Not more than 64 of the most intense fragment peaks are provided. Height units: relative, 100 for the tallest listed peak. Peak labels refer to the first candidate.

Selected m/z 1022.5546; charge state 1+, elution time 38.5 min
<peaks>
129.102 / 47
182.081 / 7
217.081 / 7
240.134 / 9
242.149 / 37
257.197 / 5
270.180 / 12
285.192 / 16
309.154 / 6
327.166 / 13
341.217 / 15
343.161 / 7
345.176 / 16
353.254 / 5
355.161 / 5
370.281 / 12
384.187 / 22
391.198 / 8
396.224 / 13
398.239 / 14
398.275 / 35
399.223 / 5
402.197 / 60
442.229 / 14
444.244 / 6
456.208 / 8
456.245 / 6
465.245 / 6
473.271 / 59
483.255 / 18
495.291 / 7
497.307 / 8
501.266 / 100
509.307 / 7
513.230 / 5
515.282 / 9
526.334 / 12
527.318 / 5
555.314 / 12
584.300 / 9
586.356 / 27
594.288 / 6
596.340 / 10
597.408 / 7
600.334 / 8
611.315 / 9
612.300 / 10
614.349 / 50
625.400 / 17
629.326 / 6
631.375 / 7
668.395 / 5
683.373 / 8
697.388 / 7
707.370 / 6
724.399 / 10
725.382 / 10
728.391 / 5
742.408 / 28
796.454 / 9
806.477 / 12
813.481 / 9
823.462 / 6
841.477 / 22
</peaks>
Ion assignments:
| m/z | ion |
|---|---|
| 182.081 | y1 +Y |
| 806.477 | y7 |
| 217.081 | b2 +SE |
| 345.176 | b3 +K |
| 402.197 | b4 +G |
| 501.266 | b5 +V |
| 614.349 | b6 +I |
| 742.408 | b7 +Q |
| 841.477 | b8 +V |
| 391.198 | y3-H2O |
| 384.187 | b4-H2O |
| 483.255 | b5-H2O |
| 596.340 | b6-H2O |
| 724.399 | b7-H2O |
| 725.382 | b7-NH3 |
| 823.462 | b8-H2O |
| 473.271 | a5 |
| 586.356 | a6 |
| 813.481 | a8 |
| 270.180 | int GVI |
| 285.192 | int KGV |
| 341.217 | int VIQ |
| 398.239 | int GVIQ |
| 398.275 | int KGVI |
Peptide: SEKGVIQVY, confident
Modifications: none; Molecular formula: C46H75N11O15; Calculated mass: 1021.5444 Da; Explained intensity: 60%; Cleavages seen: 7 of 8; Protein: Nuclear pore complex protein Nup155 (NUP155, O75694); Position in protein: 295-303; Measured neutral mass: 1021.547 Da; Order not shown by the fragments: S1-E2

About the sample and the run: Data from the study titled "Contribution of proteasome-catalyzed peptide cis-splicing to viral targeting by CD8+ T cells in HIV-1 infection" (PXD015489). This one is from Homo sapiens. Cells lysed, HLA-I complexes immunoprecipitated with W6/32, peptides acid-eluted, RP-HPLC fractionated (odd/even pools without beta2-microglobulin), label-free LC-MS/MS on Orbitrap Fusion Lumos with de novo sequencing. Recorded for this sample: strain: C8166; material: T cell line cells; treatment: HIV-1 IIIB infection; extract: HLA class I-bound peptides (W6/32 immunoprecipitation). The peptides were measured without protease digestion. Spectrometer: Orbitrap Fusion Lumos.